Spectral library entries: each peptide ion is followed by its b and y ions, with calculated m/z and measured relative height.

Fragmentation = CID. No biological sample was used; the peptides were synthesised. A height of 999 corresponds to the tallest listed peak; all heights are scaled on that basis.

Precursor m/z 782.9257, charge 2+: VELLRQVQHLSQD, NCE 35
[
[262.103, 40] "y2"
[342.202, 40] "b3"
[349.135, 70] "y3"
[364.172, 30] "y6 2+"
[370.227, 20] "b6 2+"
[413.706, 30] "y7 2+"
[455.286, 10] "b4"
[462.219, 90] "y4"
[477.736, 50] "y8 2+"
[483.790, 40] "b8 2+"
[552.320, 819] "b9 2+"
[555.786, 40] "y9 2+"
[599.278, 410] "y5"
[608.862, 999] "b10 2+"
[611.388, 110] "b5"
[612.328, 80] "y10 2+"
[652.378, 619] "b11 2+"
[668.870, 370] "y11 2+"
[716.407, 849] "b12 2+"
[727.337, 170] "y6"
[733.392, 70] "y12 2+"
[739.446, 300] "b6"
[826.405, 50] "y7"
[838.515, 380] "b7"
[954.464, 40] "y8"
[966.573, 879] "b8"
[1103.632, 460] "b9"
[1110.565, 50] "y9"
[1216.716, 300] "b10"
[1223.649, 20] "y10"
[1303.748, 50] "b11"
[1336.733, 20] "y11"
]

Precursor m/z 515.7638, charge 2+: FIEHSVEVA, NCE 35
[
[189.123, 70] "y2"
[261.160, 20] "b2"
[318.166, 20] "y3"
[357.184, 60] "b6 2+"
[421.706, 70] "b7 2+"
[442.230, 20] "y8 2+"
[471.240, 999] "b8 2+"
[504.266, 10] "y5"
[527.261, 10] "b4"
[614.293, 10] "b5"
[713.362, 50] "b6"
[770.368, 40] "y7"
[842.404, 340] "b7"
[883.452, 20] "y8"
[941.473, 70] "b8"
]

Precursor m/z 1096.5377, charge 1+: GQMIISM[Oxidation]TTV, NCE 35
[
[430.212, 102] "b4"
[467.217, 57] "y4"
[543.296, 295] "b5"
[554.249, 329] "y5"
[630.328, 114] "b6"
[667.333, 284] "y6"
[777.363, 454] "b7"
[780.417, 170] "y7"
[878.411, 659] "b8"
[911.458, 170] "y8"
[979.459, 999] "b9"
]

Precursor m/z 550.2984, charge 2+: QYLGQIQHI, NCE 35
[
[269.161, 350] "y2"
[292.129, 150] "b2"
[319.685, 20] "y5 2+"
[348.195, 30] "y6 2+"
[397.219, 350] "y3"
[405.213, 719] "b3"
[462.235, 150] "b4"
[484.751, 639] "b8 2+"
[486.269, 70] "y8 2+"
[510.303, 999] "y4"
[590.293, 40] "b5"
[638.362, 150] "y5"
[695.383, 949] "y6"
[703.377, 40] "b6"
[808.468, 430] "y7"
[831.436, 40] "b7"
[968.495, 20] "b8"
[971.531, 20] "y8"
]

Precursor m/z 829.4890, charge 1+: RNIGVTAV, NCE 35
[
[271.151, 120] "b2"
[290.171, 30] "y3"
[384.235, 180] "b3"
[389.239, 20] "y4"
[441.257, 160] "b4"
[446.261, 50] "y5"
[540.325, 190] "b5"
[559.345, 40] "y6"
[641.373, 320] "b6"
[673.388, 80] "y7"
[712.410, 999] "b7"
]

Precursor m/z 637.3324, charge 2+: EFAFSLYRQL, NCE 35
[
[260.160, 90] "y2"
[277.118, 70] "b2"
[348.155, 120] "b3"
[416.262, 519] "y3"
[463.758, 60] "y7 2+"
[495.224, 90] "b4"
[499.277, 80] "y8 2+"
[507.756, 100] "b8 2+"
[571.785, 450] "b9 2+"
[579.325, 879] "y4"
[582.256, 70] "b5"
[692.409, 410] "y5"
[695.340, 190] "b6"
[779.441, 999] "y6"
[858.403, 90] "b7"
[926.509, 320] "y7"
[997.547, 350] "y8"
[1014.504, 320] "b8"
[1142.563, 40] "b9"
]

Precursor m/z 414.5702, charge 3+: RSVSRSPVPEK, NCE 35
[
[147.113, 50] "y1"
[293.675, 40] "b5 2+"
[337.191, 40] "b6 2+"
[373.208, 80] "y3"
[435.251, 250] "b8 2+"
[483.778, 30] "b9 2+"
[543.301, 10] "y10 2+"
[548.299, 999] "b10 2+"
[569.329, 10] "y5"
[656.361, 20] "y6"
]